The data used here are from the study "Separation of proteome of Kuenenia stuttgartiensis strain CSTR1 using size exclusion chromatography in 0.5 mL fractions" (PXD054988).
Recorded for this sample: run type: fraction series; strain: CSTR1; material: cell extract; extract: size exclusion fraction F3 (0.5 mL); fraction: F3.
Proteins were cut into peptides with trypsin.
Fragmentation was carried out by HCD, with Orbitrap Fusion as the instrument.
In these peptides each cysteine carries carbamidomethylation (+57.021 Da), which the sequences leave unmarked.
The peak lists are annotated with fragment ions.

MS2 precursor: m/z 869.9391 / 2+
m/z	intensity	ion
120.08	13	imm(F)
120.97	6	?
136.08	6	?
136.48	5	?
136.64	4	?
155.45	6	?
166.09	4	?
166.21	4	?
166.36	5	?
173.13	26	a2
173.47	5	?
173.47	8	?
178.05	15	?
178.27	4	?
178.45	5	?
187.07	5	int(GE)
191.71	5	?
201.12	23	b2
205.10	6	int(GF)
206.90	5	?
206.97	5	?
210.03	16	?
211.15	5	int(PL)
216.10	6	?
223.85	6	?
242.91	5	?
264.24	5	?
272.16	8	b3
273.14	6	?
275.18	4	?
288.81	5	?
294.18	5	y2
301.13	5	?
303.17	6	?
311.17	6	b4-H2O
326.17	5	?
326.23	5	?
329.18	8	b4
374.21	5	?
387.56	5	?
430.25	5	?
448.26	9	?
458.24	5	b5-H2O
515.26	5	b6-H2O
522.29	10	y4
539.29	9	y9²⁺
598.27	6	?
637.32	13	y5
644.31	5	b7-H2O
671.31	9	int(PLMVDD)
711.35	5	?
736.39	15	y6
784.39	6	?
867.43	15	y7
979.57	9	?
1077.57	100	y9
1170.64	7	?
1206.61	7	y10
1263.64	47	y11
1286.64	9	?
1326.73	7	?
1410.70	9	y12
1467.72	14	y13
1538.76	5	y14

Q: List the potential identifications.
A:
  SLAGFGEPLMVDDLFK	0.99

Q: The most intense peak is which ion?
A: At m/z 1077.57 the ion is y9, which denotes the last 9 residues (PLMVDDLFK), charge 1+.

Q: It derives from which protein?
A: Putative moaA/nifB/ppqE/nirJ protein family for cofactor bionsynthesis (moaA, Q1Q6V7, Kuenenia stuttgartiensis), residues 81 to 96.

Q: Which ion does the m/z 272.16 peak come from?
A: At m/z 272.16: b3, corresponding to the first 3 residues (SLA), charge 1+.

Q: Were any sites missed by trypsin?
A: No.